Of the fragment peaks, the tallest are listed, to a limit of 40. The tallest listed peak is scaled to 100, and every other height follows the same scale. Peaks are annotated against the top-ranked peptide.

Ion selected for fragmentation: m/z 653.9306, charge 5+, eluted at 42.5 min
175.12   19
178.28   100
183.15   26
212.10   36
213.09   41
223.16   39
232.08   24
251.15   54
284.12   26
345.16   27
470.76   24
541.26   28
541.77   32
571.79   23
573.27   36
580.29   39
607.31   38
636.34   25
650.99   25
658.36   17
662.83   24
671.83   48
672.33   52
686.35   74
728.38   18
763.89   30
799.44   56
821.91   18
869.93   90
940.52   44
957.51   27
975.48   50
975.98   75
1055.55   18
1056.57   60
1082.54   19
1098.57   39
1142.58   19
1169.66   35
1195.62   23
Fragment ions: 940.52 y(8) | 470.76 y(8)²⁺ | 1055.55 y(9) +N[Deamidated] | 1142.58 y(10) +S | 571.79 y(10)²⁺ | 607.31 y(11)²⁺ +A | 671.83 y(12)²⁺ +E | 728.38 y(13)²⁺ +I | 763.89 y(14)²⁺ +A | 869.93 y(16)²⁺ +PD | 580.29 y(16)³⁺ | 975.48 y(18)²⁺ +PN | 232.08 b(2) +AC[Carbamidomethyl] | 345.16 b(3) +I | 573.27 b(5) +LD | 686.35 b(6) +I | 799.44 b(7) +L | 1195.62 y(11)-H2O | 662.83 y(12)-H2O²⁺ | 658.36 a(6) | 212.10 internal PN | 213.09 internal PD | 284.12 internal PDA | 672.33 y(12)²⁺ 13C | 975.98 y(18)²⁺ 13C
Top candidate: AC[Carbamidomethyl]ILDILLSSETPNPDAIEASN[Deamidated]GTIQEHKK (90%)
Elemental formula: C139H229N37O51S
Monoisotopic mass: 3264.6184 Da
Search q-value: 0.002
Protein match: DNA replication regulator SLD3 (SLD3, P53135)
Residues: 350-379
Organism: Saccharomyces cerevisiae

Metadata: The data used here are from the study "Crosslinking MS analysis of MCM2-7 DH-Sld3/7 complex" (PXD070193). Source organism: Saccharomyces cerevisiae. Sample conditions: run type: fraction series; material: purified MCM2-7 double hexamer-Sld3/Sld7 protein complex; treatment: BS3 crosslinking; dose: 5 mM BS3; extract: tryptic peptides, size exclusion enriched crosslinked peptides; fraction: SEC fraction 5. Proteolysis was carried out with trypsin. Data were collected on Orbitrap Fusion Lumos.